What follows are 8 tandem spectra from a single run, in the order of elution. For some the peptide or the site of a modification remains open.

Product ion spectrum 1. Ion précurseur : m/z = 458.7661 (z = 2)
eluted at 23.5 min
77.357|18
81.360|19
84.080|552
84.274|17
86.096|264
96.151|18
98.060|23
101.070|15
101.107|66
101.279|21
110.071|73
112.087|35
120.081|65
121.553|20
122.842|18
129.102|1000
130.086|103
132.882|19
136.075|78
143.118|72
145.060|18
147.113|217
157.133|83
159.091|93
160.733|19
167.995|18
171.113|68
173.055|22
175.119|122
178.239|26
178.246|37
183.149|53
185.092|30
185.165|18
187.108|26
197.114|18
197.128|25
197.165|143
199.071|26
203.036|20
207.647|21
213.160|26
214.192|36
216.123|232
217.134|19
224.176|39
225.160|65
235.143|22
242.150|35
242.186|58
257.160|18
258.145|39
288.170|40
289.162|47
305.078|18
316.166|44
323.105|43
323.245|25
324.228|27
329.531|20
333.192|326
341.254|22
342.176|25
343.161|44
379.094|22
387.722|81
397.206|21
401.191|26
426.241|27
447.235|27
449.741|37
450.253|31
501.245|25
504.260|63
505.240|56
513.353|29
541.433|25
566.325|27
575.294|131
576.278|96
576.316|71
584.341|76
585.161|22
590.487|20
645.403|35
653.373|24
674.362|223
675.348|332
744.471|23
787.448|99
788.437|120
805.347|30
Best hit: KIVAGN(deam)WK (prob. 85%)
Intensity explained: 56%
Interpreted peaks: 147.11 [y1], 333.19 [y2], 505.24 [y4], 576.28 [y5], 675.35 [y6], 788.44 [y7], 242.19 [b2], 341.25 [b3], 584.34 [b6], 129.10 [y1-H2O], 130.09 [y1-NH3], 316.17 [y2-NH3], 224.18 [b2-H2O], 225.16 [b2-NH3], 323.25 [b3-H2O], 324.23 [b3-NH3], 566.33 [b6-H2O], 101.11 [a1], 214.19 [a2], 450.25 [precursor-NH3^2], 343.16 [int(VAGN(deam))], 84.08 [K-NH3 immonium], 86.10 [L/I immonium], 159.09 [W immonium]

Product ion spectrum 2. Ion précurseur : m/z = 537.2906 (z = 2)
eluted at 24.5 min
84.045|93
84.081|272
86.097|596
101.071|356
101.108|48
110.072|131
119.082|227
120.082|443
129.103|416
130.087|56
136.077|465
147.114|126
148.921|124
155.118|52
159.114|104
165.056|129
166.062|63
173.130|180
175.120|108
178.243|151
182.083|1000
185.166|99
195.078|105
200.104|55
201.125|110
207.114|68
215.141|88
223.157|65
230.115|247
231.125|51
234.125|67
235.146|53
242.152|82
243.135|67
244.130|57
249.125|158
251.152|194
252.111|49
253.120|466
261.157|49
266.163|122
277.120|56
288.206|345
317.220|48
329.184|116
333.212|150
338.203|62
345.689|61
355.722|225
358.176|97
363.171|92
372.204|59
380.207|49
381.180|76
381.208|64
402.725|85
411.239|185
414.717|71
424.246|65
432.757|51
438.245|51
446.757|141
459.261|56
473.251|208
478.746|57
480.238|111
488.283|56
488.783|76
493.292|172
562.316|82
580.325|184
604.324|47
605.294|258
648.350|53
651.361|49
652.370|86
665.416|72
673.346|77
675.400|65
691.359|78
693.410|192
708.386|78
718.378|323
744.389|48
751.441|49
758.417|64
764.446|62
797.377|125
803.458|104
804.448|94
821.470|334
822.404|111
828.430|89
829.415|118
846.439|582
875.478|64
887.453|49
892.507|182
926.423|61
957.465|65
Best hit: KHNISIQAY (prob. 99%)
Intensity explained: 44%
Termini: one end was not made by the enzyme
Interpreted peaks: 182.08 [y1], 253.12 [y2], 381.18 [y3], 473.25 [y8^2], 266.16 [b2], 380.21 [b3], 493.29 [b4], 580.33 [b5], 693.41 [b6], 821.47 [b7], 411.24 [b7^2], 892.51 [b8], 446.76 [b8^2], 363.17 [y3-H2O], 562.32 [b5-H2O], 675.40 [b6-H2O], 338.20 [b6-H2O^2], 803.46 [b7-H2O], 804.45 [b7-NH3], 402.73 [b7-NH3^2], 875.48 [b8-NH3], 438.25 [b8-NH3^2], 101.11 [a1], 665.42 [a6], 329.18 [int(SIQ)], 84.05 [Q-NH3 immonium], 84.08 [K-NH3 immonium], 86.10 [L/I immonium], 101.07 [Q immonium], 110.07 [H immonium], 136.08 [Y immonium]

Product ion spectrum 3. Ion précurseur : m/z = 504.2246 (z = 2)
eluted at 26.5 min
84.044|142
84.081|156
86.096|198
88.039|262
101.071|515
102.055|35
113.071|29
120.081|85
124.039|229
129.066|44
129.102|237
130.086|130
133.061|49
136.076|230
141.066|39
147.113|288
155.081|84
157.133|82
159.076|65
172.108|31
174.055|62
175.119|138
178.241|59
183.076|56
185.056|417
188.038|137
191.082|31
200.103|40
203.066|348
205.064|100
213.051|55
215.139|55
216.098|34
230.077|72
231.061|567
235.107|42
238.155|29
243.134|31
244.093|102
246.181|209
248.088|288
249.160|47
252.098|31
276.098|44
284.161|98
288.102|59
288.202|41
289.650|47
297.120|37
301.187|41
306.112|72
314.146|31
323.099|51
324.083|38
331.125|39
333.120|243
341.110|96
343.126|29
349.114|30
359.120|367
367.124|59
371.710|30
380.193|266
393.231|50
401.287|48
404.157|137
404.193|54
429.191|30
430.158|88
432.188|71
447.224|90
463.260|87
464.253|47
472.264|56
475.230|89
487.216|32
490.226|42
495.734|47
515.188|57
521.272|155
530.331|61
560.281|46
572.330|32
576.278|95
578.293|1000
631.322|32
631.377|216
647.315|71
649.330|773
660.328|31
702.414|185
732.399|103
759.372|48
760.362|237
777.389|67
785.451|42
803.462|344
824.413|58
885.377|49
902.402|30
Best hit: DDQAGGW(diox)VK (prob. 90%)
Intensity explained: 52%
Interpreted peaks: 147.11 [y1], 246.18 [y2], 464.25 [y3], 521.27 [y4], 578.29 [y5], 289.65 [y5^2], 649.33 [y6], 777.39 [y7], 231.06 [b2], 359.12 [b3], 430.16 [b4], 129.10 [y1-H2O], 130.09 [y1-NH3], 447.22 [y3-NH3], 760.36 [y7-NH3], 213.05 [b2-H2O], 341.11 [b3-H2O], 88.04 [a1], 203.07 [a2], 331.13 [a3], 314.15 [int(QAGG)], 333.12 [int(GGW(diox))], 404.16 [int(AGGW(diox))], 432.19 [int(GGW(diox)V)], 84.04 [Q-NH3 immonium], 84.08 [K-NH3 immonium], 101.07 [Q immonium]

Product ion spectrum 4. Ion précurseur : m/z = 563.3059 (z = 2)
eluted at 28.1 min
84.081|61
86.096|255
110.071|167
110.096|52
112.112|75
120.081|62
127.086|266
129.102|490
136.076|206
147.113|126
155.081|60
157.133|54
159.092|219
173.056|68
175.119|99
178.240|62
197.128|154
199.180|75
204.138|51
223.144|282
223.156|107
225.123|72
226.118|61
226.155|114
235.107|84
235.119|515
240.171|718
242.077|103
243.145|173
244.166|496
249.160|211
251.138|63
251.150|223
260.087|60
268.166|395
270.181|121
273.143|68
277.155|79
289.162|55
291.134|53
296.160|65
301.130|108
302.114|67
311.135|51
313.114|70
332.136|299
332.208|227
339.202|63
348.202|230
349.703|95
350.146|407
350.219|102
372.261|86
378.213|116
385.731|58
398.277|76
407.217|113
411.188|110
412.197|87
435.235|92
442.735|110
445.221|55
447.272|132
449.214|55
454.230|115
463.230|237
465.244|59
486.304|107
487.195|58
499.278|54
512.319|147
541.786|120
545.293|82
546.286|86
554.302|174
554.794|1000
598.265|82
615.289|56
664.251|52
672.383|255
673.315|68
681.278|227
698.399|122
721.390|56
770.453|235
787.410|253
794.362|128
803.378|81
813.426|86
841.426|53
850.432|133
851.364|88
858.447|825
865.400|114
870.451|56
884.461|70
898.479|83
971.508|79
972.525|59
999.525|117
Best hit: (+26)-QLADWNKPK (prob. 85%)
Intensity explained: 41%
Interpreted peaks: 147.11 [y1], 244.17 [y2], 372.26 [y3], 486.30 [y4], 672.38 [y5], 787.41 [y6], 858.45 [y7], 155.08 [b1], 268.17 [b2], 339.20 [b3], 454.23 [b4], 129.10 [y1-H2O], 226.16 [y2-H2O], 841.43 [y7-NH3], 251.14 [b2-NH3], 127.09 [a1], 240.17 [a2], 554.30 [precursor-H2O^2], 554.79 [precursor-NH3^2], 487.20 [int(ADWN)], 84.08 [K-NH3 immonium], 86.10 [L/I immonium], 159.09 [W immonium]

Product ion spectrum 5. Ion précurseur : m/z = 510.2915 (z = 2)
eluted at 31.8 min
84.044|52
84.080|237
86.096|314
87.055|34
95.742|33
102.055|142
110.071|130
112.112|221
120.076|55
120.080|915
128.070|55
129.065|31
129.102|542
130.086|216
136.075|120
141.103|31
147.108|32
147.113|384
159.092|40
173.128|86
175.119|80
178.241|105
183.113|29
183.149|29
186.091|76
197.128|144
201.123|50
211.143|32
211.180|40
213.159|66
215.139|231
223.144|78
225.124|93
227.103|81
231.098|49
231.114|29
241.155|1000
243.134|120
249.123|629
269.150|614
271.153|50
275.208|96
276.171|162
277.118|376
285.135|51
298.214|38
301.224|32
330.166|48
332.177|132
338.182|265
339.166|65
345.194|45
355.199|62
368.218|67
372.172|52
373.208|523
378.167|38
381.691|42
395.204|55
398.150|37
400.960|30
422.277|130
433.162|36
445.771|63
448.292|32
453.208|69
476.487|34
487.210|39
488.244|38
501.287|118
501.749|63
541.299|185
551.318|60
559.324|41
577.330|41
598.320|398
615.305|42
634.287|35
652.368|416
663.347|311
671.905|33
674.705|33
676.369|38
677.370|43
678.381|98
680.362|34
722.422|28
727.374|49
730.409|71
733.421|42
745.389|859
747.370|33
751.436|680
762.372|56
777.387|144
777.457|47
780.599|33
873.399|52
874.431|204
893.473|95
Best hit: no confident match

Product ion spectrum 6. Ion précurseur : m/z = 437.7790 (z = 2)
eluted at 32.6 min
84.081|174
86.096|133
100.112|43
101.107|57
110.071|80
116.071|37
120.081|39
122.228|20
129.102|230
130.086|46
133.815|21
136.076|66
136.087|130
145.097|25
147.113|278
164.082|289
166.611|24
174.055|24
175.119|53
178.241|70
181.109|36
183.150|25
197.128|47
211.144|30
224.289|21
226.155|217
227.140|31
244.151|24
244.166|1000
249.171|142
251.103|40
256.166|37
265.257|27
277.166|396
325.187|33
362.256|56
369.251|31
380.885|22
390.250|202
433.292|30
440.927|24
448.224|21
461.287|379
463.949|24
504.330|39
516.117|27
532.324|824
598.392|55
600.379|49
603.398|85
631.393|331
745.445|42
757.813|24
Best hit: (+26)-HLLAAVPK (prob. 90%)
Intensity explained: 86%
Interpreted peaks: 147.11 [y1], 244.17 [y2], 598.39 [y6], 164.08 [b1], 277.17 [b2], 390.25 [b3], 461.29 [b4], 532.32 [b5], 631.39 [b6], 129.10 [y1-H2O], 130.09 [y1-NH3], 226.16 [y2-H2O], 227.14 [y2-NH3], 136.09 [a1], 249.17 [a2], 362.26 [a3], 433.29 [a4], 504.33 [a5], 603.40 [a6], 197.13 [int(VP)], 256.17 [int(LAA)], 369.25 [int(LLAA)], 84.08 [K-NH3 immonium], 86.10 [L/I immonium], 101.11 [K immonium], 110.07 [H immonium]

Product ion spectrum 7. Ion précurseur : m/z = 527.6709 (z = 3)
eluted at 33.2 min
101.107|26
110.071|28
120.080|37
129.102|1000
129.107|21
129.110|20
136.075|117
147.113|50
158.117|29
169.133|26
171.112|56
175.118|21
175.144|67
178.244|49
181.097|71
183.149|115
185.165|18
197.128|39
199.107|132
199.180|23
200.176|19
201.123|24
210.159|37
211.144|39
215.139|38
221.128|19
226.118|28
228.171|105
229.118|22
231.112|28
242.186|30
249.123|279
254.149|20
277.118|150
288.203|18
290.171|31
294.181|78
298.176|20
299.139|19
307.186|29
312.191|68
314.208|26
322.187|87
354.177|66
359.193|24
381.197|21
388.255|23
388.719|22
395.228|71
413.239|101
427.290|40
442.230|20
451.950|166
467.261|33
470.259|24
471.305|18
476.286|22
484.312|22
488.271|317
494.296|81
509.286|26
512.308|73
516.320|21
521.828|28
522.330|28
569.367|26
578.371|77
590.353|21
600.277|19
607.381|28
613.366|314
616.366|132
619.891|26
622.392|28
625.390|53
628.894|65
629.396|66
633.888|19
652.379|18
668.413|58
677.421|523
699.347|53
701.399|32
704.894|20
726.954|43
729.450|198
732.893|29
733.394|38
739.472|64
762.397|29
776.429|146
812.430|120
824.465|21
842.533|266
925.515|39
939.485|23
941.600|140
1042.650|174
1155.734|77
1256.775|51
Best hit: not identified

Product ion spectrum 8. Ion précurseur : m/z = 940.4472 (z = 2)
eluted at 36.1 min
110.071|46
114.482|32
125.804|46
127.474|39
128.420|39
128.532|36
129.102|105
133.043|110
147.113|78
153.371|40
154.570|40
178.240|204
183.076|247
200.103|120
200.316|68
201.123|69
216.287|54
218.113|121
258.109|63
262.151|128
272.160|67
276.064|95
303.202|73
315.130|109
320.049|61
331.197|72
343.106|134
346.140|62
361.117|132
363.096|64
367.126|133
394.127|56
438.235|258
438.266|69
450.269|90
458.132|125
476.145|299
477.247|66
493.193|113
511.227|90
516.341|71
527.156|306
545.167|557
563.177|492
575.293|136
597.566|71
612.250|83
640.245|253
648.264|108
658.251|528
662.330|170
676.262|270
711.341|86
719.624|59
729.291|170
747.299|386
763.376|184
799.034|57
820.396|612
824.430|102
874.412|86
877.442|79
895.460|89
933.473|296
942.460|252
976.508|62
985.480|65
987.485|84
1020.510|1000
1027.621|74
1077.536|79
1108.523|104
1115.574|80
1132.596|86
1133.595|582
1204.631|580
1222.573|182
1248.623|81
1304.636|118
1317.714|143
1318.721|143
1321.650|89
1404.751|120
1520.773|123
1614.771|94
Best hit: (ac)-TGC(cam)DSLAISIGTSHGAYK (prob. 90%)
Intensity explained: 63%
Interpreted peaks: 147.11 [y1], 438.24 [y4], 575.29 [y5], 662.33 [y6], 763.38 [y7], 820.40 [y8], 933.47 [y9], 1020.51 [y10], 1133.60 [y11], 1204.63 [y12], 1317.71 [y13], 1404.75 [y14], 361.12 [b3], 476.15 [b4], 563.18 [b5], 676.26 [b6], 747.30 [b7], 129.10 [y1-H2O], 183.08 [b2-H2O], 343.11 [b3-H2O], 458.13 [b4-H2O], 545.17 [b5-H2O], 658.25 [b6-H2O], 729.29 [b7-H2O], 648.26 [a6], 201.12 [int(SL)], 272.16 [int(SLA)], 276.06 [int(C(cam)D)], 363.10 [int(C(cam)DS)], 110.07 [H immonium], 133.04 [C(cam) immonium], 1318.72 [y13 iso1]

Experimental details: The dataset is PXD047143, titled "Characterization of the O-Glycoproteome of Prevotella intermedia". Organism: Prevotella intermedia ATCC 25611 = DSM 20706. Sample details: strain: ATCC 25611. Digest: trypsin. Fragmentation by HCD; spectra measured on Orbitrap Fusion Lumos.